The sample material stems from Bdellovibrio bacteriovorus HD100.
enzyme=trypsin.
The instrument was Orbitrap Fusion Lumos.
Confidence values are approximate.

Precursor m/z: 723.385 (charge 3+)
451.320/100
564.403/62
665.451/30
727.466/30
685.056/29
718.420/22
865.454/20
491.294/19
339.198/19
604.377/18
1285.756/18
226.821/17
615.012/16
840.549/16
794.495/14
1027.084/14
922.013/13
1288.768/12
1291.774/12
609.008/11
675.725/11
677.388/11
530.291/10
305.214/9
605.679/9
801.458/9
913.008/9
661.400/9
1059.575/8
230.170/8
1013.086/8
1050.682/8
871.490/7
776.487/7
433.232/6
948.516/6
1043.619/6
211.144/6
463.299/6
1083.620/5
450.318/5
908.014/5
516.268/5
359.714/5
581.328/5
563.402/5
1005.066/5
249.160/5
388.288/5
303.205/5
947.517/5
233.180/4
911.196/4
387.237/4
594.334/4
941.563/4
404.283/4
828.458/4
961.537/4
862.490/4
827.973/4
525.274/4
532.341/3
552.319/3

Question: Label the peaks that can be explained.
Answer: 451.320 [y1 +K(+304.21)], 564.403 [y2 +I], 665.451 [y3 +T], 794.495 [y4 +E], 941.563 [y5 +F], 491.294 [b1 +(+304.21)-W], 604.377 [b2 +L], 661.400 [b3 +G], 718.420 [b4 +G], 865.454 [b5 +M(+15.99)], 776.487 [y4-H2O], 801.458 [b5-CH4SO], 463.299 [a1], 305.214 [tag ion]

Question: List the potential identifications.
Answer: (+304.21)-WLGGM(+15.99)M(+15.99)TNFETIK(+304.21), secure
Another precursor seems to contribute: (+304.21)-TRDPAVDK(+304.21)YSTPLLYLK(+304.21) (4+), giving 677.388 [b3], 727.466 [y3], 840.549 [y4], 1050.682 [y6], 1059.575 [b7]